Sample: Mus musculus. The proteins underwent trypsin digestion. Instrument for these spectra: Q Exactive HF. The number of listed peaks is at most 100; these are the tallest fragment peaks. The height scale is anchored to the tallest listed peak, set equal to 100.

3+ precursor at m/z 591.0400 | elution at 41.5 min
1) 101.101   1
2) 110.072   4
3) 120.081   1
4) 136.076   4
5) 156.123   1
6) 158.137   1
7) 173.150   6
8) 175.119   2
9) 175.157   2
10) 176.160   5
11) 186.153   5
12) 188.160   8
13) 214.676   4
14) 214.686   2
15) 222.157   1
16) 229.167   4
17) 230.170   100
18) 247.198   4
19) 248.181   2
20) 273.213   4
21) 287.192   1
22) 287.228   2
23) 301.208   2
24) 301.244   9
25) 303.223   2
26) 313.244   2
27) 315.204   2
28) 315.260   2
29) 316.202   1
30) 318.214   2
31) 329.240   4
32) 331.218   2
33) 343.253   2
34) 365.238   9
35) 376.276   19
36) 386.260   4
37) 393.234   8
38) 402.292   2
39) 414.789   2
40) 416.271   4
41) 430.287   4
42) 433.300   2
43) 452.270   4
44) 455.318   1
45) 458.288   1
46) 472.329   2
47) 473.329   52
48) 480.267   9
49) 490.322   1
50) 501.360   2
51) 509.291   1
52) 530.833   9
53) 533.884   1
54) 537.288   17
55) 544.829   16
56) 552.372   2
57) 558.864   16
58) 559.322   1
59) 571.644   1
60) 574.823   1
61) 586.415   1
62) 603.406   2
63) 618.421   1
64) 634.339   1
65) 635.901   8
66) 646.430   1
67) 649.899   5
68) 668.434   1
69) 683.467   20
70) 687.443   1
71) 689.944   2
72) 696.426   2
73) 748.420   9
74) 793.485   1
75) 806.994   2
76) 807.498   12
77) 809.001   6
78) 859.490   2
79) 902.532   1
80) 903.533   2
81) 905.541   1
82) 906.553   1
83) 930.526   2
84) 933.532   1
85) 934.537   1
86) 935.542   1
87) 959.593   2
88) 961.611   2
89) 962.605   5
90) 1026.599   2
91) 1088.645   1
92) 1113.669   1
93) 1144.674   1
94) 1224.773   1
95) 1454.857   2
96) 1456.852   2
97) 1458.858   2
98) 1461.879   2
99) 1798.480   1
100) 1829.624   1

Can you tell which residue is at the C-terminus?
Lysine (K)

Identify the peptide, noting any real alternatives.
* (tmt)-YSGPPK(tmt)PLPK(tmt) | 90%

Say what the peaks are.
230.170 = tag ion, 473.329 = y2, 683.467 = y4, 376.276 = y1, 537.288 = b3, 544.829 = b6(2+), 365.238 = a1, 480.267 = b2, 393.234 = b1, 649.899 = b8(2+), 452.270 = a2, 136.076 = imm. Y, 689.944 = y9(2+), 552.372 = int(PPK(tmt)), 1088.645 = b6, 646.430 = y8(2+), 634.339 = b4, 586.415 = y3, 509.291 = a3, 455.318 = y2-H2O

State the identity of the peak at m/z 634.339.
You are looking at b4 at m/z 634.339, which corresponds to the first 4 residues (YSGP), charge 1+.